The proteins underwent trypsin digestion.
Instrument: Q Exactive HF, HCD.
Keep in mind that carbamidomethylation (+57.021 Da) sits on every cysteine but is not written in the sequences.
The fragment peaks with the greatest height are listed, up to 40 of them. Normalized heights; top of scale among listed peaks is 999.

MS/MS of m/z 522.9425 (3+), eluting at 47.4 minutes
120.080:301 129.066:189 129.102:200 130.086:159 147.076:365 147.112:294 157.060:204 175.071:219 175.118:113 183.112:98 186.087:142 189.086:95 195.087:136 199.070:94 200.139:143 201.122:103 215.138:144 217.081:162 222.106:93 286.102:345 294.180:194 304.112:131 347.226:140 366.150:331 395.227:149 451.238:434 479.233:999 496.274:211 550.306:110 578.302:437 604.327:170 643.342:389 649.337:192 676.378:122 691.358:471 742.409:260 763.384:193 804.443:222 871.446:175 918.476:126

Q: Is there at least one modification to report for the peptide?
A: No, none.

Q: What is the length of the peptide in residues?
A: Its length is 16 residues.

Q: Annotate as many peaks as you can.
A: 147.112 y1 +K, 347.226 y3 +SL, 604.327 y5 +EQ, 691.358 y6 +S, 804.443 y7 +L, 918.476 y8 +N, 195.087 b2 +HG, 366.150 b5 +GGG, 479.233 b6 +I, 578.302 b7 +V, 649.337 b8 +A, 763.384 b9 +N, 129.102 y1-H2O, 130.086 y1-NH3, 451.238 a6, 550.306 a7, 183.112 int. LS-H2O, 186.087 int. AN, 189.086 int. SE-CO, 199.070 int. SE-H2O, 201.122 int. LS, 217.081 int. SE

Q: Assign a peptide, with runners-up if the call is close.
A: HGGGGIVANLSEQSLK
Confidence: 0.99
Other candidates: none
Likely interfering peptide: SSEVFTTFK (2+), giving 175.071 b2, 294.180 y2, 304.112 b3, 395.227 y3, 496.274 y4, 643.342 y5, 742.409 y6, 871.446 y7